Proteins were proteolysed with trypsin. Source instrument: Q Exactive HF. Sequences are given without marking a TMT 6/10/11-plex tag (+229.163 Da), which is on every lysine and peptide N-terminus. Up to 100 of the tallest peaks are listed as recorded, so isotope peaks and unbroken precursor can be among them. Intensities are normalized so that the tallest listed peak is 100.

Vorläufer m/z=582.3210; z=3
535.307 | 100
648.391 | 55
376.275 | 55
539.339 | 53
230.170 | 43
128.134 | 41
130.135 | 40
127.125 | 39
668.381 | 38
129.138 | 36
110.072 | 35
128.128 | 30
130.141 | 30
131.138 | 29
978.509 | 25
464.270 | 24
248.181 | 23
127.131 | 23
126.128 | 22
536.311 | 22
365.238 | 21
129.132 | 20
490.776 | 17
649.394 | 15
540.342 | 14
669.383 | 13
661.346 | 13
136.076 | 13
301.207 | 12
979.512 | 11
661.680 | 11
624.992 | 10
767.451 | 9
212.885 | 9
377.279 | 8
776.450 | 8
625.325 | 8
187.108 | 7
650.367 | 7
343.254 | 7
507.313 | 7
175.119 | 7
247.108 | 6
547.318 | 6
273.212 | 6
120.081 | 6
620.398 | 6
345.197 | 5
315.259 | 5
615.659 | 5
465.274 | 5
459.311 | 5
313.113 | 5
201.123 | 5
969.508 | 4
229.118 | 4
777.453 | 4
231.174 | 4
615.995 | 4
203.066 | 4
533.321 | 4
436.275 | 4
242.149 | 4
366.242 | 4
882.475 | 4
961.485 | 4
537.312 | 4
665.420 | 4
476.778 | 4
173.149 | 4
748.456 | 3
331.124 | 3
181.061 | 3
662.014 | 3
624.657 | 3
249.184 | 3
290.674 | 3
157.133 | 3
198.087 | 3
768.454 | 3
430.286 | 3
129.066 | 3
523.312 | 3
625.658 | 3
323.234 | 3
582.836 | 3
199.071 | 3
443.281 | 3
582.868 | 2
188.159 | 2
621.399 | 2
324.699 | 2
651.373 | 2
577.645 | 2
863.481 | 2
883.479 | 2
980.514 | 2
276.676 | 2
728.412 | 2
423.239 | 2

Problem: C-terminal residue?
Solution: The residue is lysine (K).

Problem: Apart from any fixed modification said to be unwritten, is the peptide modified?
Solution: None.

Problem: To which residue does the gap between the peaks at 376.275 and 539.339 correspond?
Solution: The gap amounts to 163.064; the matching residue is tyrosine (Y) at residue mass 163.063.

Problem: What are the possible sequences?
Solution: AYALQSDVEYK
How sure: firm, 99%
Other candidates: n/a

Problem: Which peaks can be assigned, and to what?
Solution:
- reporter ion, 126.13
- reporter ion, 127.13
- reporter ion, 127.13
- reporter ion, 128.13
- reporter ion, 128.13
- reporter ion, 129.13
- reporter ion, 129.14
- reporter ion, 130.14
- reporter ion, 130.14
- reporter ion, 131.14
- immonium Y, 136.08
- int VE-CO, 201.12
- int SD, 203.07
- int VE, 229.12
- tag ion, 230.17
- tag ion iso1, 231.17
- int LQ, 242.15
- a1, 273.21
- b1, 301.21
- int QSD-H2O, 313.11
- int QSD, 331.12
- y1, 376.28
- y1 iso1, 377.28
- a2, 436.28
- b2, 464.27
- b2 iso1, 465.27
- a3, 507.31
- b3, 535.31
- b3 iso1, 536.31
- b3 iso2, 537.31
- y2, 539.34
- y2 iso1, 540.34
- a4, 620.40
- a4 iso1, 621.40
- b4, 648.39
- b4 iso1, 649.39
- y3-H2O, 650.37
- y3-H2O iso1, 651.37
- y3, 668.38
- y3 iso1, 669.38
- a5, 748.46
- y4, 767.45
- y4 iso1, 768.45
- b5, 776.45
- b5 iso1, 777.45
- b6, 863.48
- y5, 882.48
- y5 iso1, 883.48
- b7-NH3, 961.49
- y6, 969.51
- b7, 978.51
- b7 iso1, 979.51
- b7 iso2, 980.51

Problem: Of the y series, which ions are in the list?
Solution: y1, y2, y3, y4, y5 and y6.